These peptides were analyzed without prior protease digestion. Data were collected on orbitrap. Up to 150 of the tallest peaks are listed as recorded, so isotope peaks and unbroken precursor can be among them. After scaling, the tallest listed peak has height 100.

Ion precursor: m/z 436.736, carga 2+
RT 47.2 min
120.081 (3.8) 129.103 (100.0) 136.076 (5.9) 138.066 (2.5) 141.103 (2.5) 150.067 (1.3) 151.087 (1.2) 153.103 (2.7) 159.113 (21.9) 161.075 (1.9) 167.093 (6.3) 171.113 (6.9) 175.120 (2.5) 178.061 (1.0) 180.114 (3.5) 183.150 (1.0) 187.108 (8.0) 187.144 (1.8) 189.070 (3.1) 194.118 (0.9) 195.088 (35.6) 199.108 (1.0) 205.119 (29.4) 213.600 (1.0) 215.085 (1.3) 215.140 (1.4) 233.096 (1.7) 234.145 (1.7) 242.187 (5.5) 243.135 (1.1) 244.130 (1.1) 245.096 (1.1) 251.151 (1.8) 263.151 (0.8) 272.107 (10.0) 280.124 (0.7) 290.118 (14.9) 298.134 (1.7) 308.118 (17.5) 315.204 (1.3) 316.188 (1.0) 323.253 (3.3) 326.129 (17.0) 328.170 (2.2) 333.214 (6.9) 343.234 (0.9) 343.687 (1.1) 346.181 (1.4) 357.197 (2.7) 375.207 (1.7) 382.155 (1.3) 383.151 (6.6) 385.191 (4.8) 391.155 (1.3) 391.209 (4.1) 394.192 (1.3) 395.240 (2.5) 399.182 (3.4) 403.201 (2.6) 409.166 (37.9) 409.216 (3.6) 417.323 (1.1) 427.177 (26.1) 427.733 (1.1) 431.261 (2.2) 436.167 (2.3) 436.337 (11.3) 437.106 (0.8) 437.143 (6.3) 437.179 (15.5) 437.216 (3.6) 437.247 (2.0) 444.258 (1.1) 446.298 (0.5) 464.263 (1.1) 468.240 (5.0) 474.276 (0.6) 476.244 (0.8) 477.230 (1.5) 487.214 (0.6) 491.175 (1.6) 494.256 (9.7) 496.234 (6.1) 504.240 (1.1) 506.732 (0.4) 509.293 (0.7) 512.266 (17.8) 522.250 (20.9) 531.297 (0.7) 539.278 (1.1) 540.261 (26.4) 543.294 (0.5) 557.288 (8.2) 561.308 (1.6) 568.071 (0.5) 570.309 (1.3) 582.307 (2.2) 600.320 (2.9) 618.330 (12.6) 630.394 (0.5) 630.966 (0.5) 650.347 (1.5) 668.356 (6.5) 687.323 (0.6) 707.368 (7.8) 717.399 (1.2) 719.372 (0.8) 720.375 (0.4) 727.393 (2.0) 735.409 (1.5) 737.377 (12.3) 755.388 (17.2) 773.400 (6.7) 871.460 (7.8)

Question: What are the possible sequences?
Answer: HGMTLKSV (99%)

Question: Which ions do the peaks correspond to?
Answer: 205.12 y2+ | 333.21 y3+ | 446.30 y4+ | 735.41 y7+ | 195.09 b2+ | 326.13 b3+ | 427.18 b4+ | 540.26 b5+ | 668.36 b6+ | 755.39 b7+ | 187.11 y2-H2O+ | 315.20 y3-H2O+ | 316.19 y3-NH3+ | 215.14 y4-NH3++ | 717.40 y7-H2O+ | 308.12 b3-H2O+ | 409.17 b4-H2O+ | 522.25 b5-H2O+ | 650.35 b6-H2O+ | 737.38 b7-H2O+ | 167.09 a2+ | 298.13 a3+ | 399.18 a4+ | 512.27 a5+ | 727.39 a7+ | 427.73 p-H2O++ | 161.08 internal-GM-CO | 189.07 internal-GM | 215.09 internal-MT-H2O | 233.10 internal-MT | 242.19 internal-LK | 272.11 internal-GMT-H2O | 290.12 internal-GMT | 328.17 internal-MTL-H2O | 343.23 internal-TLK | 346.18 internal-MTL | 403.20 internal-GMTL | 474.28 internal-MTLK

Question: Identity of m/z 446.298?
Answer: The annotation at m/z 446.298 is y4+, which stands for the last 4 residues (LKSV), charge 1+.

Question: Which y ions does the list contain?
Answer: y2, y3, y4 and y7.

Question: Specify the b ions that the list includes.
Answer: b2, b3, b4, b5, b6 and b7.